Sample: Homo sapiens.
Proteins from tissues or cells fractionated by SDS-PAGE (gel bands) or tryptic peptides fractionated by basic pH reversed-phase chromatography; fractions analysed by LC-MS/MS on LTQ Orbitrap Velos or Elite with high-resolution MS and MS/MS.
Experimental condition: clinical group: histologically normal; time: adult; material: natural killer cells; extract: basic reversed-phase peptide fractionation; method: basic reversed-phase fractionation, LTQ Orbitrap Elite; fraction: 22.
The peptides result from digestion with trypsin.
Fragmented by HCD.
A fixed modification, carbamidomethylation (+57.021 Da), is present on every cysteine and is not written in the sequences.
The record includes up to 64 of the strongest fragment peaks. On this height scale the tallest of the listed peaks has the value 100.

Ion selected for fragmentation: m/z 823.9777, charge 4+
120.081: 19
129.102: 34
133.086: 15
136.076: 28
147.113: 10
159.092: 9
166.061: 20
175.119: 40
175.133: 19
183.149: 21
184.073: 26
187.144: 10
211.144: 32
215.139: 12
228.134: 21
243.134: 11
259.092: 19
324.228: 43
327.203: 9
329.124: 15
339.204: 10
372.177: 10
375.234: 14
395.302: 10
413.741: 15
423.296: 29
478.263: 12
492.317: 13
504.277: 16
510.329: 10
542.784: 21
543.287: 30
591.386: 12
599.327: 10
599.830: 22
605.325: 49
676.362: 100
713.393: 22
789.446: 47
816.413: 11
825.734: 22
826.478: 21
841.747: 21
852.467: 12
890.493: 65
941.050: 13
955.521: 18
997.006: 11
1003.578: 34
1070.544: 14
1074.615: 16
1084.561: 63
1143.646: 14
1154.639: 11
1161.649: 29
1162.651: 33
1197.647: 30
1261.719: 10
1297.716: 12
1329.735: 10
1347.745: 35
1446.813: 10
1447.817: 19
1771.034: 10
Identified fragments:
175.119  y1 +R
375.234  y3 +TV
504.277  y4 +E
605.325  y5 +T
676.362  y6 +A
789.446  y7 +L
890.493  y8 +T
1003.578  y9 +L
1074.615  y10 +A
1161.649  y11 +S
1347.745  y13 +SV
1446.813  y14 +V
1447.817  y27(2+)
713.393  b7
826.478  b8 +L
413.741  b8(2+)
955.521  b9 +E
478.263  b9(2+)
1084.561  b10 +E
542.784  b10(2+)
1197.647  b11 +L
599.327  b11(2+)
1143.646  y11-18
1329.735  y13-18
183.149  int PL-28
187.144  int LT-28
211.144  int PL
215.139  int LT
228.134  int NI
243.134  int LE
259.092  int EE
324.228  int PLL
327.203  int VVQ
339.204  int QPL
372.177  int LEE
423.296  int PLLV
510.329  int PLLVS
1162.651  y11 isotope
Call: (carb)-KGGISNILEELVVQPLLVSVSALTLATETVR - secure
Modifications: carbamylation on the N-terminus
Monoisotopic mass: 3291.8654 Da
Precursor mass error: +5.0 ppm
Protein: T-complex protein 1 subunit delta (CCT4, P50991)
Residues: 497-527
Species: Homo sapiens
Neutral mass: 3291.882 Da
Residues the ladder does not order: K1-I4, S5-I7, V12-L17, S19-V20, T29-V30